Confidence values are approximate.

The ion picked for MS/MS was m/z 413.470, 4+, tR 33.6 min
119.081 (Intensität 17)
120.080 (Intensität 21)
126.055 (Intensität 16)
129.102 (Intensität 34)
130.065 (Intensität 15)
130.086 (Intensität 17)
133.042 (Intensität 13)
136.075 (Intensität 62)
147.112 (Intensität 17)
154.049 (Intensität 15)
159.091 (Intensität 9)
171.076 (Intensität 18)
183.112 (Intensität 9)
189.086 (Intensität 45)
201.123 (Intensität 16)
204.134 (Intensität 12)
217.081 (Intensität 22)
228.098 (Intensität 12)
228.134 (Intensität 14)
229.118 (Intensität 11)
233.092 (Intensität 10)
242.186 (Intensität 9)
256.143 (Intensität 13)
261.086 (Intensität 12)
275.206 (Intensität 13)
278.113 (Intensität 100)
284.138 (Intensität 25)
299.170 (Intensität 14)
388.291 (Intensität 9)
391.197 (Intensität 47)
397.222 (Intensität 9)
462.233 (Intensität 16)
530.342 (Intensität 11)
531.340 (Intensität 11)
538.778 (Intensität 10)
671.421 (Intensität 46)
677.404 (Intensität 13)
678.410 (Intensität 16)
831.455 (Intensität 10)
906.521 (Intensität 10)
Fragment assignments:
147.112: y1
275.206: y2
388.291: y3
671.421: y5
831.455: y6
538.778: y9++
397.222: y10+++
278.113: b2
391.197: b3
462.233: b4
129.102: y1-H2O
130.086: y1-NH3
261.086: b2-NH3
171.076: internal ST-H2O
189.086: internal ST
228.134: internal NL
242.186: internal LK
256.143: internal PW-CO
284.138: internal PW
299.170: internal NLA
133.042: Imm-C(cam)
136.075: Imm-Y
159.091: Imm-W
Possible sequences:
1. YNLAIGSTC[Carbamidomethyl]PWLKK | 0.90
Modified residues: carbamidomethylation on C9; Theoretical neutral mass: 1649.8599 Da; Intensity explained: 70%; Bonds covered: 9 of 13; Protein's organism: Homo sapiens

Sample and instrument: Source organism: Homo sapiens. Conditions of this sample: material: urine; clinical group: healthy; extract: protein fraction (ultrafiltration retentate, digested); fraction: fraction 6; method: LC-MS/MS, Q Exactive. Fragmentation | HCD.